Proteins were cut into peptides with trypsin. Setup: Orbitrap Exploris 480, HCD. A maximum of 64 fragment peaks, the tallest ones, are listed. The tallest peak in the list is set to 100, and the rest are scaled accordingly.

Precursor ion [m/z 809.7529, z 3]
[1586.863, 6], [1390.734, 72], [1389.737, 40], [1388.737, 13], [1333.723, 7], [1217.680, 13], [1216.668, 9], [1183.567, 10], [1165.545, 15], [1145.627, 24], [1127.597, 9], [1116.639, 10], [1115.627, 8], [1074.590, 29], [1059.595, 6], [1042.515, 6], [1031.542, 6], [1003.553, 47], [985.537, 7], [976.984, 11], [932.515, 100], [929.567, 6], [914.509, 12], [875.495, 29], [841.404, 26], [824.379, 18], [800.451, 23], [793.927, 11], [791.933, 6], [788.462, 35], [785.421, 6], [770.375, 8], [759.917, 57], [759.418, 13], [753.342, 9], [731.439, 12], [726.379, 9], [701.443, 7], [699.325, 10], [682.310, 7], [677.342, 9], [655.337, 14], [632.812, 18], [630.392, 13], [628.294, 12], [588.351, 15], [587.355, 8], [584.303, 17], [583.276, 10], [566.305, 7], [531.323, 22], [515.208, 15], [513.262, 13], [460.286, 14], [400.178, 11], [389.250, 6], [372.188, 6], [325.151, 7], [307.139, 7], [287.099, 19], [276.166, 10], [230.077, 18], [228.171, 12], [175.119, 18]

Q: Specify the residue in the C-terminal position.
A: The residue is arginine (R).

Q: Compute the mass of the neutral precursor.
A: The expression (m/z − 1.00728) × 3 evaluates to 2426.237 Da.

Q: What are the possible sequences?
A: NDGIDIAAAPGSTVAAAGSGTVAAITR
Posterior probability: 99%
Other candidates: n/a

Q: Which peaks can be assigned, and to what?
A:
- y1, 175.119
- y2, 276.166
- y3, 389.250
- y4, 460.286
- y5, 531.323
- y6, 630.392
- y7, 731.439
- y8, 788.462
- y9, 875.495
- y10, 932.515
- y11, 1003.553
- y12, 1074.590
- y13, 1145.627
- y18, 1586.863
- y18²⁺, 793.927
- b2, 230.077
- b3, 287.099
- b4, 400.178
- b5, 515.208
- b6, 628.294
- b7, 699.325
- b8, 770.375
- b9, 841.404
- b13, 1183.567
- y10-H2O, 914.509
- y11-H2O, 985.537
- y18-NH3²⁺, 785.421
- b7-NH3, 682.310
- b8-NH3, 753.342
- b9-NH3, 824.379
- b13-H2O, 1165.545
- a4, 372.188

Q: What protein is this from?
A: Peptidase M23B (Pden_2729, A1B5L9), residues 296 to 322.

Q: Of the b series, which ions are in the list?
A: b2, b3, b4, b5, b6, b7, b8, b9 and b13.

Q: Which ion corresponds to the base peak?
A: The peak at m/z 932.515 is the ion y10, which here means the last 10 residues (GSGTVAAITR), charge 1+.